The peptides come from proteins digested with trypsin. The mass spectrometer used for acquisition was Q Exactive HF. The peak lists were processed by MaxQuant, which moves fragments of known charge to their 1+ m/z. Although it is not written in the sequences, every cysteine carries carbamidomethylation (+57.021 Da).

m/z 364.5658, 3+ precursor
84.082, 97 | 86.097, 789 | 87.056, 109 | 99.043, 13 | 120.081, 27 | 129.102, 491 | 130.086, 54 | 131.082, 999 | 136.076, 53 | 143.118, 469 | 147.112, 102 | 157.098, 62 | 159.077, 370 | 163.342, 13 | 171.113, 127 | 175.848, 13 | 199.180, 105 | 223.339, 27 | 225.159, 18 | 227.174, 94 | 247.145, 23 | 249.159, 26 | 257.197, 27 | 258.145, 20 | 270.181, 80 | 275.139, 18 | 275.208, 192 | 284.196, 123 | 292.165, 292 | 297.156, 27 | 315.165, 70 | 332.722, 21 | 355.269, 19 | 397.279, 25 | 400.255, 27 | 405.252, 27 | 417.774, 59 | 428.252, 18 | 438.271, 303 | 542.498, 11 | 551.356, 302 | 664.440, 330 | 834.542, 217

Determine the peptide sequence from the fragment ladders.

Taking the precursor at m/z 364.5658 with its charge of 3+, we get a neutral mass of 1090.676 Da.

y ladder (C-terminus first), start = water + proton (19.018):
y1 147.112: +128.094 = K
y2 275.208: +128.096 = K
y3 438.271: +163.063 = Y
y4 551.356: +113.085 = L/I
y5 664.440: +113.084 = L/I
y7 834.542: +170.102 = a gap, perhaps A + V, or G + L/I
MH+ - last y ion: 257.14 = a gap, perhaps E + K, or R + T

Reading the b ions from the N-terminus, with a proton (1.007) as the start:
b2 159.077: +158.070 = a gap, perhaps A + S, or G + T
b3 258.145: +99.068 = V
b4 315.165: +57.020 = G
b5 428.252: +113.087 = L/I

What the steps support is {158.070}VGLLLYKK; they leave the rest open. L stands for leucine or isoleucine, which have the same mass.

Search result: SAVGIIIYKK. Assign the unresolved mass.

SA accounts for the 158.070 gap (calc. 158.069).
Its calculated mass is 1090.675 Da, and the precursor gives 1090.676.

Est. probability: 0.99
Marked peaks: 131.08 a2; 86.10 immonium L/I; 129.10 y1-18; 143.12 internal AV-28; 159.08 b2; 664.44 y5; 438.27 y3; 551.36 y4; 292.17 internal YK; 834.54 y7; 275.21 y2; 171.11 internal AV; 284.20 internal GII; 199.18 internal II-28; 147.11 y1; 84.08 immonium K-17; 227.17 internal II; 270.18 internal VGI; 315.17 b4; 157.10 internal VG; 417.77 y7^2; 130.09 y1-17; 136.08 immonium Y; 405.25 internal IYK; 257.20 y2-18; 400.26 a5; 297.16 b4-18; 397.28 internal GIII; 332.72 y5^2; 258.15 b3; 428.25 b5